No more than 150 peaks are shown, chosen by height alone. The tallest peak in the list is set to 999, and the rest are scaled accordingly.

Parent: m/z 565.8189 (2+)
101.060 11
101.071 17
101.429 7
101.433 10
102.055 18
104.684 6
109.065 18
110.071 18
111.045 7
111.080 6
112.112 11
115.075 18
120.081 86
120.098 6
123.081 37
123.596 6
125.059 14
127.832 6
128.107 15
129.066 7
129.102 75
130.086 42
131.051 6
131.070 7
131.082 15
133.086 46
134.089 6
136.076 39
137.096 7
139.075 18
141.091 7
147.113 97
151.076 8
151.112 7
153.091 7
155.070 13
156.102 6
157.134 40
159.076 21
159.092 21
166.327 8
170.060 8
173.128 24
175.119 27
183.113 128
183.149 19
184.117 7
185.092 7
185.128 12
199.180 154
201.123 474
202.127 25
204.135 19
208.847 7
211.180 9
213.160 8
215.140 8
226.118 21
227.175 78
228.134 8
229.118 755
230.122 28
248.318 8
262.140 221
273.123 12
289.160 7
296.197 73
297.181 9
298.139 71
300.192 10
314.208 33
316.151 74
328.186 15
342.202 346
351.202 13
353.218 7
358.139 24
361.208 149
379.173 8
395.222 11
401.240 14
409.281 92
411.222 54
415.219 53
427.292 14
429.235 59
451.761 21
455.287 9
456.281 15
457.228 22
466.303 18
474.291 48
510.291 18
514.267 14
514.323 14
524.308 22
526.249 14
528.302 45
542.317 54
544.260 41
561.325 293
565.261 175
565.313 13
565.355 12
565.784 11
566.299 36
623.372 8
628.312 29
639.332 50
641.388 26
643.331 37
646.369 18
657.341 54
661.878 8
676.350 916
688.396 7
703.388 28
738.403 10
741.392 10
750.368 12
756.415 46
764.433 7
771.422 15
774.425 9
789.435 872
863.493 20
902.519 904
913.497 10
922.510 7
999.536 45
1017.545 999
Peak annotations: 147.113 (y1); 262.140 (y2); 361.208 (y3); 474.291 (y4); 561.325 (y5); 676.350 (y6); 789.435 (y7); 395.222 (y7^2+); 902.519 (y8); 451.761 (y8^2+); 1017.545 (y9); 229.118 (b2); 342.202 (b3); 455.287 (b4); 657.341 (b6); 129.102 (y1-18); 130.086 (y1-17); 456.281 (y4-18); 771.422 (y7-18); 999.536 (y9-18); 639.332 (b6-18); 201.123 (a2); 314.208 (a3); 427.292 (a4); 199.180 (internal LL-28); 213.160 (internal LV); 227.175 (internal LL); 298.139 (internal LDS-18); 300.192 (internal SLV); 316.151 (internal LDS); 328.186 (internal LVD); 415.219 (internal DSLV); 429.235 (internal LLDS); 457.228 (internal DLLD); 202.127 (a2 iso1); 230.122 (b2 iso1)
Possible sequences:
#1 IDLLDSLVDK - high, 99%
Formula: C50H87N11O18
Backbone bonds with an ion: 9 of 9
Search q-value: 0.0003
Residues whose order the peaks leave open: none

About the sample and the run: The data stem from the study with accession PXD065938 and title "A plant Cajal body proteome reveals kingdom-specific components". Organism(s): Nicotiana benthamiana. Sample conditions: material: leaf nuclear fractions and isolated Cajal bodies; extract: fluorescence-activated sorted nuclei and particles, crosslink reversed; method: label-free, Orbitrap Exploris 480, top20 HCD; pooled peak list. Proteins were subjected to digestion with trypsin. Fragments with a clear isotope pattern were recalculated as singly charged ions.